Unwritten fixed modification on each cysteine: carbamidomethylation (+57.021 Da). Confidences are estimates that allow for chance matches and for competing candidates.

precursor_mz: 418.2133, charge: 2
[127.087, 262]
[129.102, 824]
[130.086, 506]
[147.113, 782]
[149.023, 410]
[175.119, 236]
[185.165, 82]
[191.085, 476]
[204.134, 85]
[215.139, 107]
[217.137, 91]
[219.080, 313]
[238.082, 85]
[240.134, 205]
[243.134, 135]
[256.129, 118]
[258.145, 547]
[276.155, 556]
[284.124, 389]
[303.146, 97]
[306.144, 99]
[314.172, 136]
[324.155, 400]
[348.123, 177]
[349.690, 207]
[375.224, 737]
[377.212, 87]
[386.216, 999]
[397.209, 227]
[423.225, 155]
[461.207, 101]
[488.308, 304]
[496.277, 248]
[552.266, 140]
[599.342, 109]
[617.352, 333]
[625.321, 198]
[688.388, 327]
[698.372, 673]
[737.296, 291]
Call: M(+15.99)AEIVEK (99%)
PTMs: oxidation on M1
Chemical formula: C35H62N8O13S
Monoisotopic mass: 834.4157 Da
Explained intensity: 70%
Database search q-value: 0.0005
Observed mass: 834.412 Da
Residues whose order the peaks leave open: none
Annotated peaks:
[127.087, 262] [n/a]
[129.102, 824] [y1-H2O]
[130.086, 506] [y1-NH3]
[147.113, 782] [y1]
[149.023, 410] [n/a]
[175.119, 236] [n/a]
[185.165, 82] [n/a]
[191.085, 476] [a2]
[204.134, 85] [n/a]
[215.139, 107] [internal-EI-CO]
[217.137, 91] [n/a]
[219.080, 313] [b2]
[238.082, 85] [n/a]
[240.134, 205] [n/a]
[243.134, 135] [internal-EI]
[256.129, 118] [n/a]
[258.145, 547] [y2-H2O]
[276.155, 556] [y2]
[284.124, 389] [b3-CH4SO]
[303.146, 97] [n/a]
[306.144, 99] [n/a]
[314.172, 136] [internal-AEI]
[324.155, 400] [n/a]
[348.123, 177] [b3]
[349.690, 207] [n/a]
[375.224, 737] [y3]
[377.212, 87] [n/a]
[386.216, 999] [precursor-CH4SO++]
[397.209, 227] [b4-CH4SO]
[423.225, 155] [n/a]
[461.207, 101] [b4]
[488.308, 304] [y4]
[496.277, 248] [b5-CH4SO]
[552.266, 140] [n/a]
[599.342, 109] [y5-H2O]
[617.352, 333] [y5]
[625.321, 198] [b6-CH4SO]
[688.388, 327] [y6]
[698.372, 673] [n/a]
[737.296, 291] [n/a]

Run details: Proteolysis: trypsin. The spectra were recorded on Q Exactive.